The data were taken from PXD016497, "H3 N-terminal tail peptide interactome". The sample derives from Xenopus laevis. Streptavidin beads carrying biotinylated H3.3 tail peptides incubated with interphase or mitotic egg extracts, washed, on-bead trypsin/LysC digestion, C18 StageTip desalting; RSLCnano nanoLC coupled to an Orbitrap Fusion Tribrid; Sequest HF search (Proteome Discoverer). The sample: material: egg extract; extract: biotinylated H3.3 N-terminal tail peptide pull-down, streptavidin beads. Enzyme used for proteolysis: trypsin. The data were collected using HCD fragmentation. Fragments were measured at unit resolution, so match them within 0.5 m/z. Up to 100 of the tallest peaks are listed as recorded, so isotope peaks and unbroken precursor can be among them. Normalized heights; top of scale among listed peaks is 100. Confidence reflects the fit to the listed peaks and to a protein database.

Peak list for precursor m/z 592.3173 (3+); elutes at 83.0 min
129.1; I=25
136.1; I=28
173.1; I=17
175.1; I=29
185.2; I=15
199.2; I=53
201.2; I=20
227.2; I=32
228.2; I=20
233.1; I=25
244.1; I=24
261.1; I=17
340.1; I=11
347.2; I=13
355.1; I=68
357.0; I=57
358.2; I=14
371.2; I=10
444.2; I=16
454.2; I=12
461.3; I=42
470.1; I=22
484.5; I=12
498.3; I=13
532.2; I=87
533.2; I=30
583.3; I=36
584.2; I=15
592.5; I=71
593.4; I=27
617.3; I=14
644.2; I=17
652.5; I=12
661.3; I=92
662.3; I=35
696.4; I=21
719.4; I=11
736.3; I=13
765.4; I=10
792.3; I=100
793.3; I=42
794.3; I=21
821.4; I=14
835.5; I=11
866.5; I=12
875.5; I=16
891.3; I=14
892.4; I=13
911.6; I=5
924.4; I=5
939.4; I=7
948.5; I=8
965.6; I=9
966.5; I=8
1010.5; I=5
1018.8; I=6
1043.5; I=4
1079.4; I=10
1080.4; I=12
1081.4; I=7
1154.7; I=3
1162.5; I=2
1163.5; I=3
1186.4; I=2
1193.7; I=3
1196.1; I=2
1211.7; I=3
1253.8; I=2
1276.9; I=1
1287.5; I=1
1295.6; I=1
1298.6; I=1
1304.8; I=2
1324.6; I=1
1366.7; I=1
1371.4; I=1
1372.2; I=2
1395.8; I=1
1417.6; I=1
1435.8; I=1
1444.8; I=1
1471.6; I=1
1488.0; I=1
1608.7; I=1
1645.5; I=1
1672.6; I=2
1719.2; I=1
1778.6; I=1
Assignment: LIINELSTVMEANATR (0.99)
Modified residues: none
Molecular formula: C75H131N21O26S
Theoretical neutral mass: 1773.9295 Da
Explained intensity: 51%
Backbone bonds with an ion: 12 of 15
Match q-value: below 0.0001
Annotation: 175.1 y1; 347.2 y3; 461.3 y4; 532.2 y5; 661.3 y6; 792.3 y7; 891.3 y8; 1079.4 y10; 227.2 b2; 340.1 b3; 454.2 b4; 583.3 b5; 696.4 b6; 444.2 y4-NH3; 644.2 y6-NH3; 652.5 y12-H2O++; 765.4 b7-H2O; 866.5 b8-H2O; 965.6 b9-H2O; 199.2 a2; 533.2 y5 isotope; 584.2 b5 isotope; 662.3 y6 isotope; 793.3 y7 isotope